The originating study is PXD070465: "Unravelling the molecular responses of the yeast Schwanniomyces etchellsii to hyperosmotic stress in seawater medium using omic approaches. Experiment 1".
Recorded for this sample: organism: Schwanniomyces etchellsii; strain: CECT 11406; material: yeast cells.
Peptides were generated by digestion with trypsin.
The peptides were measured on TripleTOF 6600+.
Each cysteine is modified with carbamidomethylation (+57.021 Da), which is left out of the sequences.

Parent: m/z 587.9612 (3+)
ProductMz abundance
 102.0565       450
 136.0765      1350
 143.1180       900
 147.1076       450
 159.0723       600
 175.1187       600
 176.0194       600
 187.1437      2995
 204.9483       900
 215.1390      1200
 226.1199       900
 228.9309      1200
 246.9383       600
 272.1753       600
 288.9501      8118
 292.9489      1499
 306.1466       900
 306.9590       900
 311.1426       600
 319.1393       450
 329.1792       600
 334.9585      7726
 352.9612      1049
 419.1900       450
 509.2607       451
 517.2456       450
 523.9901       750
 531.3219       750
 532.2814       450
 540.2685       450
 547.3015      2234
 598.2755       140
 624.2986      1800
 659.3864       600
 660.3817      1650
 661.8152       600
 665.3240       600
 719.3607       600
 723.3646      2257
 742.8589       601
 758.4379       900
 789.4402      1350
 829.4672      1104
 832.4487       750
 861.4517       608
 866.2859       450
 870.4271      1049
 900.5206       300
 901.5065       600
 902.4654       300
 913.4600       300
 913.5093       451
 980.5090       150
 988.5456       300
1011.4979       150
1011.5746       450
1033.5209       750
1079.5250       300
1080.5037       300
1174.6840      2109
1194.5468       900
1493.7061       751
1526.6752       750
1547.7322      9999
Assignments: y1 +R 175.12, y3 +ED 419.19, y11++ 661.82, y13 +PQ 1547.73, b2 +TI 215.14, a2 187.14, int. AEK 329.18, imm. E 102.06
Proposed sequence: TIPQAEKLDSM[Oxidation]LEDR
Confidence: 90%
Modified residues: oxidation on M11 | Chemical formula: C73H124N20O28S | Mass error: +0.2 ppm | Bonds covered: 4 of 14 | Precursor neutral mass: 1760.862 Da